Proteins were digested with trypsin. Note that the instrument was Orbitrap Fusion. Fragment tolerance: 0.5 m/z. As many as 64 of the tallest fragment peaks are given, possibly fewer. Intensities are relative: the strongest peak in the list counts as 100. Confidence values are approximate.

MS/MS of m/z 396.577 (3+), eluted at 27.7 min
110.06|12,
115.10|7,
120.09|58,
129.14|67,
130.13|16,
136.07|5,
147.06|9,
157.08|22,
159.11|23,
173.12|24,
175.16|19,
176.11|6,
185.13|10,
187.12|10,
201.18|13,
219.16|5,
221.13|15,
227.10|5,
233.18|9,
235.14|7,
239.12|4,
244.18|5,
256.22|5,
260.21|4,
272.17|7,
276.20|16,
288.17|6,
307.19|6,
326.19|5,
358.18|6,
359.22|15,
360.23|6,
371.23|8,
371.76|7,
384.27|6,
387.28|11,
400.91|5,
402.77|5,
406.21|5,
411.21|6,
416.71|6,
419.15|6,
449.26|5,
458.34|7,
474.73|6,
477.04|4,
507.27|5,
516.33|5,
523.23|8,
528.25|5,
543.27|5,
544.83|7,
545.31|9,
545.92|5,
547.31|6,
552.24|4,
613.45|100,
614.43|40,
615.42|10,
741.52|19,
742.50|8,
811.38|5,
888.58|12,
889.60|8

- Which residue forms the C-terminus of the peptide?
  That is arginine (R).

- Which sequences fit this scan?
  - VSLFKPEVLR | 99%

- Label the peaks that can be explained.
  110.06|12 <none>,
115.10|7 <none>,
120.09|58 <imm. F>,
129.14|67 <none>,
130.13|16 <none>,
136.07|5 <none>,
147.06|9 <none>,
157.08|22 <y1-18>,
159.11|23 <a2>,
173.12|24 <none>,
175.16|19 <y1>,
176.11|6 <none>,
185.13|10 <none>,
187.12|10 <b2>,
201.18|13 <none>,
219.16|5 <none>,
221.13|15 <none>,
227.10|5 <none>,
233.18|9 <none>,
235.14|7 <none>,
239.12|4 <none>,
244.18|5 <none>,
256.22|5 <none>,
260.21|4 <none>,
272.17|7 <a3>,
276.20|16 <none>,
288.17|6 <none>,
307.19|6 <y5^2>,
326.19|5 <none>,
358.18|6 <none>,
359.22|15 <none>,
360.23|6 <none>,
371.23|8 <y6^2>,
371.76|7 <none>,
384.27|6 <none>,
387.28|11 <y3>,
400.91|5 <none>,
402.77|5 <none>,
406.21|5 <none>,
411.21|6 <none>,
416.71|6 <none>,
419.15|6 <none>,
449.26|5 <none>,
458.34|7 <none>,
474.73|6 <none>,
477.04|4 <none>,
507.27|5 <none>,
516.33|5 <y4>,
523.23|8 <none>,
528.25|5 <none>,
543.27|5 <none>,
544.83|7 <none>,
545.31|9 <y9^2>,
545.92|5 <none>,
547.31|6 <none>,
552.24|4 <none>,
613.45|100 <y5>,
614.43|40 <y5+i>,
615.42|10 <none>,
741.52|19 <y6>,
742.50|8 <y6+i>,
811.38|5 <none>,
888.58|12 <y7>,
889.60|8 <y7+i>

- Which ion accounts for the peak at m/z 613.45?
  The peak at m/z 613.45 is assigned to y5, which represents the last 5 residues (PEVLR), charge 1+.